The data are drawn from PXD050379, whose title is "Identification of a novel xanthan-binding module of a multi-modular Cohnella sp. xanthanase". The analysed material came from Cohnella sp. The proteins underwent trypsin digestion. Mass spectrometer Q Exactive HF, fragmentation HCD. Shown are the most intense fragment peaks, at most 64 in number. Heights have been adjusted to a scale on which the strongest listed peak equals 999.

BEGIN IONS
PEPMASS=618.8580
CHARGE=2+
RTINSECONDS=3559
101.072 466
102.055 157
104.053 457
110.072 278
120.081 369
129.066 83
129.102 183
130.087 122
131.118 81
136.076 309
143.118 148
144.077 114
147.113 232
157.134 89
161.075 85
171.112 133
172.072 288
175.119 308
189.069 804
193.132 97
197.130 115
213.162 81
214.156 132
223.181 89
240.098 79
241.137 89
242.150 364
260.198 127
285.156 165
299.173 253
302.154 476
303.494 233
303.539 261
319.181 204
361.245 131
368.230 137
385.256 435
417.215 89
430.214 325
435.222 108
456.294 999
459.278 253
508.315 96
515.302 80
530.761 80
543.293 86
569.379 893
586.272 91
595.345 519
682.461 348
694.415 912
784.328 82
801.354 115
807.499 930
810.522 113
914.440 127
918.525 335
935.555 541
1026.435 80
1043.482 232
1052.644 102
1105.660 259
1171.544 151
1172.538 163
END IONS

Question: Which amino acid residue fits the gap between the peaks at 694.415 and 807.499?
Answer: Peak-to-peak difference 113.084; matches leucine or isoleucine (L/I), residue mass 113.084.

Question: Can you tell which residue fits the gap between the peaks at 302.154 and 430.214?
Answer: A gap of 128.060 fits glutamine (Q), residue mass 128.059.

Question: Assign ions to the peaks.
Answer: y1 +K = 147.113, y2 +I = 260.198, y3 +T = 361.245, y4 +F = 508.315, y5 +S = 595.345, y6 +V = 694.415, y7 +I = 807.499, y8 +Q = 935.555, y10 +GL = 1105.660, b2 +MG = 189.069, b3 +L = 302.154, b4 +Q = 430.214, b5 +I = 543.293, y1-H2O = 129.102, y1-NH3 = 130.087, y8-NH3 = 918.525, y8-H2O^2 = 459.278, a2 = 161.075, a5 = 515.302, internal-GL-CO = 143.118, internal-GL = 171.112, internal-LQ-CO = 214.156, internal-LQ = 242.150, internal-GLQ = 299.173, internal-VSFT = 435.222, Q immonium = 101.072, M immonium = 104.053, F immonium = 120.081

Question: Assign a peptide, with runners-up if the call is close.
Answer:
1. MGLQIVSFTIK 0.99
Apparently also in the isolation window: NGLSEHYLEQLIAPLR, charge 3, m/z 618.34; its peaks: b2 = 172.072, y1 = 175.119, b3 = 285.156, y3 = 385.256, y4 = 456.294, y5 = 569.379, y6 = 682.461, b7 = 801.354, y7 = 810.522, b8 = 914.440, b9 = 1043.482, y9 = 1052.644, b10 = 1171.544